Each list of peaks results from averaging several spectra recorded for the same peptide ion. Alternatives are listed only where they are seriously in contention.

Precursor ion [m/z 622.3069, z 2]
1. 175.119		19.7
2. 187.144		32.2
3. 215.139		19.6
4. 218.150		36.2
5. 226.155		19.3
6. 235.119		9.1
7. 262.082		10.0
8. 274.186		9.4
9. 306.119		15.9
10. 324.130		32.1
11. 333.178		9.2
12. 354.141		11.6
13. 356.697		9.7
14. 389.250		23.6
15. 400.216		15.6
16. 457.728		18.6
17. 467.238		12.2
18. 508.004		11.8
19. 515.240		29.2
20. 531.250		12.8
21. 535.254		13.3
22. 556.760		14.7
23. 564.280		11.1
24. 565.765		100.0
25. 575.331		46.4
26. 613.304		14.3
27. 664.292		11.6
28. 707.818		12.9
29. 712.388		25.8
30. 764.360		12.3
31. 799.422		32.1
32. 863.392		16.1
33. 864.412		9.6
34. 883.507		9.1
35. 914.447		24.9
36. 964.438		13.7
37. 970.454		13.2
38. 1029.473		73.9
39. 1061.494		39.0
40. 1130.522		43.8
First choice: ITDDSHWTLR (confident)
Modifications: none; Molecular formula: C54H82N16O18; Theoretical neutral mass: 1242.5993 Da; Bonds covered: 8 of 9; Source protein: Exopolyphosphatase (ppx, P0AFL6); Taxon: Escherichia coli
Ion assignments:
y1 175.119
y3 389.250
y4 575.331
y5 712.388
y5²⁺ 356.697
y6 799.422
y6²⁺ 400.216
y7 914.447
y7²⁺ 457.728
y8 1029.473
y8²⁺ 515.240
y9 1130.522
y9²⁺ 565.765
b2 215.139
b9²⁺ 535.254
y9-H2O²⁺ 556.760
a2 187.144
p-H2O²⁺ 613.304

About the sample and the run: Sampled organism(s): Escherichia coli. Ion dissociation was performed by HCD.